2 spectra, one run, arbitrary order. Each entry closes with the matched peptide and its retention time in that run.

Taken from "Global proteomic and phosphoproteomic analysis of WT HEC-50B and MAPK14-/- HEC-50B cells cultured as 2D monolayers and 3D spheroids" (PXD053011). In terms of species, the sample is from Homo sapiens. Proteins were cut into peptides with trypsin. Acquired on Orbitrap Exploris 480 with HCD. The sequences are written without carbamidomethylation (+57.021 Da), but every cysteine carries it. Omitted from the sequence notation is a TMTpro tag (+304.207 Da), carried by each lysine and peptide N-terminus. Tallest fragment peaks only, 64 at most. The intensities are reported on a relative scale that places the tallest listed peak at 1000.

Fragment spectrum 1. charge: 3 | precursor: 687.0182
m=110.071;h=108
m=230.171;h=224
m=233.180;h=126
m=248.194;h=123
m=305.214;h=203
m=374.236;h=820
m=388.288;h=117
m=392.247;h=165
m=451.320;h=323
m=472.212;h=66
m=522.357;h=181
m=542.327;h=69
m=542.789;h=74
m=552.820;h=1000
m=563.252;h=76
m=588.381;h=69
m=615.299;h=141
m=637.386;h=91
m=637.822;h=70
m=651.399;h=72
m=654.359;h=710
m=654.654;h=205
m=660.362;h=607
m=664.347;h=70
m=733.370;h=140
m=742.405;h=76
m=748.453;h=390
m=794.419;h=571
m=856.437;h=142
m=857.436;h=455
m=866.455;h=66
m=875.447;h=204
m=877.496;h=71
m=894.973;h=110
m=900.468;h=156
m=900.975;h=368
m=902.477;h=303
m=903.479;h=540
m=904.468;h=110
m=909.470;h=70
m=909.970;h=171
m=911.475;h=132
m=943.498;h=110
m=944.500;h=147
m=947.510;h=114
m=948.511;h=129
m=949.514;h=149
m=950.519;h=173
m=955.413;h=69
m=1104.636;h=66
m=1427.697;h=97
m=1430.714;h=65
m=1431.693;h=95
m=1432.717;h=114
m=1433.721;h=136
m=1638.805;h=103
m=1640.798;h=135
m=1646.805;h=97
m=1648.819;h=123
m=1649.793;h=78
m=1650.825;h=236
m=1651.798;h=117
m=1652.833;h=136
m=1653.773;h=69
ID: S(+79.97)PAAEDAREPEAK (0.99)
Identified fragments:
305.214: intact tag
451.320: y1+
472.212: b1+
522.357: y2+
542.327: b3-H3PO4+
542.789: b8-H3PO4++
552.820: y7++
651.399: y3+
654.359: parent-H3PO4+++
742.405: b5-H3PO4+
748.453: y4+
794.419: y12++
857.436: b6-H3PO4+
877.496: y5+
955.413: b6+
1104.636: y7+
Elution time: 33.3 minutes

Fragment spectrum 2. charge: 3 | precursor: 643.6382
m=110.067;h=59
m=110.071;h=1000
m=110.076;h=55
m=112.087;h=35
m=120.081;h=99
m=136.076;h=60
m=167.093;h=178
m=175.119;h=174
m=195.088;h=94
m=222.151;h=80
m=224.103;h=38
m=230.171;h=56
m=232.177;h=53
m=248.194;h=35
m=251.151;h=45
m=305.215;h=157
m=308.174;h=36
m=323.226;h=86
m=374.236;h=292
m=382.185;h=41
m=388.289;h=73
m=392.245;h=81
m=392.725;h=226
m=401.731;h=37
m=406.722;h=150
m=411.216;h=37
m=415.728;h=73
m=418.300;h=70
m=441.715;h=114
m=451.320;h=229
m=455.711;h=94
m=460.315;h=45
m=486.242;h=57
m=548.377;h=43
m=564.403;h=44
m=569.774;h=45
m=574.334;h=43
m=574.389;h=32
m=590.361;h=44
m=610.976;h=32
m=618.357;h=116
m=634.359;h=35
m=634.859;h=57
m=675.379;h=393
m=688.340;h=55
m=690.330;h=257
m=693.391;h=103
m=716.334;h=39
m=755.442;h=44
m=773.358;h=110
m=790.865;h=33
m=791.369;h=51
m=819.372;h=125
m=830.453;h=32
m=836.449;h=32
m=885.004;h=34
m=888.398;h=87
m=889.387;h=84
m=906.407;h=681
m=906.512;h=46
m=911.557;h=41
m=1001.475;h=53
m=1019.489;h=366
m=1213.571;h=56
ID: S(+79.97)PFGHLSEGFSHSR (0.99)
Identified fragments:
110.071: imm(H)
112.087: imm(R-NH3)
120.081: imm(F)
167.093: GH-CO internal
175.119: y1+
195.088: GH internal
251.151: HL internal
305.215: intact tag
308.174: GHL internal
382.185: y3-NH3+
406.722: b5-H3PO4++
455.711: b5++
486.242: y4+
569.774: y10-H2O++
610.976: parent-H3PO4+++
618.357: b3-H3PO4+
675.379: b4-H3PO4+
688.340: a3+
690.330: y6+
716.334: b3+
773.358: b4+
819.372: y7+
888.398: y8-H2O+
889.387: y8-NH3+
906.407: y8+
1001.475: y9-H2O+
1019.489: y9+
1213.571: y11+
Elution time: 51.9 minutes